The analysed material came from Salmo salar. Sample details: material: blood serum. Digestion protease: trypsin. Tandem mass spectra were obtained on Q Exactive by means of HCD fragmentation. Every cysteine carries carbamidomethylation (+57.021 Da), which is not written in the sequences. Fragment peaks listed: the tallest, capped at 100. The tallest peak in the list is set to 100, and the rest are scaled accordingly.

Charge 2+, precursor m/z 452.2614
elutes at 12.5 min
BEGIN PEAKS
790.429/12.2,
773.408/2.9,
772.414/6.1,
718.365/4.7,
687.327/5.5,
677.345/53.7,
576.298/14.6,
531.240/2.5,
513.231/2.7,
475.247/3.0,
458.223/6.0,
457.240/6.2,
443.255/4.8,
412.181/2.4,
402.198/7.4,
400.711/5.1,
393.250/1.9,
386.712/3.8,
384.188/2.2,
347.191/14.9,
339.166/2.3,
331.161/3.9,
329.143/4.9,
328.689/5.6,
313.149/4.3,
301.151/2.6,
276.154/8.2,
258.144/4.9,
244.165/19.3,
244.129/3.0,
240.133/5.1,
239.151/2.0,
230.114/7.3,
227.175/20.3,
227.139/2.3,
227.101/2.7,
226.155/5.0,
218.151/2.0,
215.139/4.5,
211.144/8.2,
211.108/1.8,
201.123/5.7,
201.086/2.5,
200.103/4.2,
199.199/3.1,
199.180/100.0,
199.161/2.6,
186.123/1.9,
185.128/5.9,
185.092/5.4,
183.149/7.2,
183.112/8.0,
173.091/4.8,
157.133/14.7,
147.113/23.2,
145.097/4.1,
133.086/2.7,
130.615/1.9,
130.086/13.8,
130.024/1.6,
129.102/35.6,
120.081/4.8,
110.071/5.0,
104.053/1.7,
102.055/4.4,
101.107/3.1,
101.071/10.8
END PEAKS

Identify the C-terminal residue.
Lysine, K.

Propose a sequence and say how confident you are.
LLTTQAEK 0.99

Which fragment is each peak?
101.07: imm Q | 101.11: imm K | 102.06: imm E | 129.10: y1-H2O | 130.09: y1-NH3 | 147.11: y1 | 173.09: AE-CO internal | 199.18: a2 | 200.10: QA internal | 201.09: AE internal | 215.14: LT internal | 227.18: b2 | 230.11: TQ internal | 258.14: y2-H2O | 276.15: y2 | 301.15: TQA internal | 313.15: TTQ-H2O internal | 329.14: QAE internal | 331.16: TTQ internal | 347.19: y3 | 386.71: y7-H2O²⁺ | 402.20: TTQA internal | 443.26: parent-H2O²⁺ | 457.24: y4-H2O | 458.22: y4-NH3 | 475.25: y4 | 576.30: y5 | 677.35: y6 | 772.41: y7-H2O | 773.41: y7-NH3 | 790.43: y7